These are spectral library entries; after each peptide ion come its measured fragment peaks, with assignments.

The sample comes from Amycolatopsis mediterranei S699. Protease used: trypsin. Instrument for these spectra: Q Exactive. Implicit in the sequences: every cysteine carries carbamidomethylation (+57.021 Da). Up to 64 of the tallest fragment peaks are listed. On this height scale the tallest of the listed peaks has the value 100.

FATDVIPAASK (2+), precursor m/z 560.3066
> 84.0449 7,
> 84.0814 6 = K-NH3 immonium,
> 86.0968 18 = L/I immonium,
> 88.0399 9 = D immonium,
> 102.0552 4,
> 110.0714 4,
> 120.0808 86 = F immonium,
> 129.1023 10 = y1-H2O,
> 130.0502 6,
> 136.0759 6,
> 143.1176 3,
> 147.1131 5 = y1,
> 157.0605 5,
> 159.0914 3,
> 169.0969 3 = internal PA,
> 173.0920 3 = internal AT,
> 175.0712 21,
> 175.1186 17,
> 178.0530 65,
> 185.0554 14,
> 189.0865 4 = internal TD-CO,
> 191.1176 55 = a2,
> 199.0708 4 = internal TD-H2O,
> 201.0865 3,
> 203.0658 13,
> 208.8154 3,
> 217.0815 13 = internal TD,
> 219.1125 37 = b2,
> 234.1452 8 = y2,
> 240.1353 8 = internal PAA,
> 245.0765 11,
> 286.1499 4,
> 298.1381 3 = internal TDV-H2O,
> 300.0830 14,
> 303.1776 11,
> 305.1823 7 = y3,
> 316.1128 8,
> 316.1496 14 = internal TDV,
> 318.0920 7,
> 320.1606 5 = b3,
> 327.1657 6 = internal PAAS,
> 376.2192 4 = y4,
> 387.1868 5 = internal ATDV,
> 429.2307 3 = internal TDVI,
> 435.1854 5 = b4,
> 447.1330 4,
> 455.2629 6 = y5-H2O,
> 472.2290 4,
> 473.2712 100 = y5,
> 477.7652 8 = y10-H2O²⁺,
> 489.2565 31,
> 518.1706 4,
> 551.8008 5,
> 568.3372 3,
> 586.3557 29 = y6,
> 602.3395 28,
> 673.3777 29,
> 685.4220 18 = y7,
> 784.4046 4,
> 800.4487 16 = y8,
> 802.4213 13,
> 901.4995 26 = y9,
> 917.4449 15,
> 972.5353 6 = y10
Conf.: 99%